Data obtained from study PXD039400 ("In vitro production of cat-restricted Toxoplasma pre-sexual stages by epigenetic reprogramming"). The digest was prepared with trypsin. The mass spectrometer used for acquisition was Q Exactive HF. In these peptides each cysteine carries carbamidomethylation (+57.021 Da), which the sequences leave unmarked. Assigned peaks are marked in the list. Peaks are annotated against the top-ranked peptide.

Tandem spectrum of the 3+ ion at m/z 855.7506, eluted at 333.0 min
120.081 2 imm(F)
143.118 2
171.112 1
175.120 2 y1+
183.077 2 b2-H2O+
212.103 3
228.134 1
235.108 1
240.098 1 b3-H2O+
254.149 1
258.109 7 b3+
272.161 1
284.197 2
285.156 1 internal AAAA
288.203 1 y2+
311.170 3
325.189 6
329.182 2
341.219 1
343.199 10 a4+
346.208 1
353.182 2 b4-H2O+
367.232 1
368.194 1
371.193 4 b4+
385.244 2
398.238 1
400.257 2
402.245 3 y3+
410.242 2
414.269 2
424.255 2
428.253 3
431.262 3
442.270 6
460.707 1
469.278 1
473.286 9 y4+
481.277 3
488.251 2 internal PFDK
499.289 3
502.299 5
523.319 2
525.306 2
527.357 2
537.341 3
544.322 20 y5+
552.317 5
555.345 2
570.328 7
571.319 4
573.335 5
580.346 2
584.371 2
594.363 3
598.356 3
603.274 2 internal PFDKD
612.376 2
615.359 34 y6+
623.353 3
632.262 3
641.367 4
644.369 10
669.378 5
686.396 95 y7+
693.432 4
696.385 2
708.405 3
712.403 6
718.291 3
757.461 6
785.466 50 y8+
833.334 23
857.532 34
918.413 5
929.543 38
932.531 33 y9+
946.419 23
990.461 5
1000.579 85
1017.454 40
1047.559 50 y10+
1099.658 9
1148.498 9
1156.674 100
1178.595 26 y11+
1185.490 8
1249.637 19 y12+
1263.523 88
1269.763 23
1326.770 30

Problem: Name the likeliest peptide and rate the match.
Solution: EAGIPFDKDDDLAMDFVAAAANLR (0.99)

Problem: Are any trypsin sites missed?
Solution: Missed cleavages: 1; C-terminal to K8.

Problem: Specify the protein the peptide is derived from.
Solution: ThiF family protein (BN1205_095620, A0A125YS80, Toxoplasma gondii), residues 470 to 493.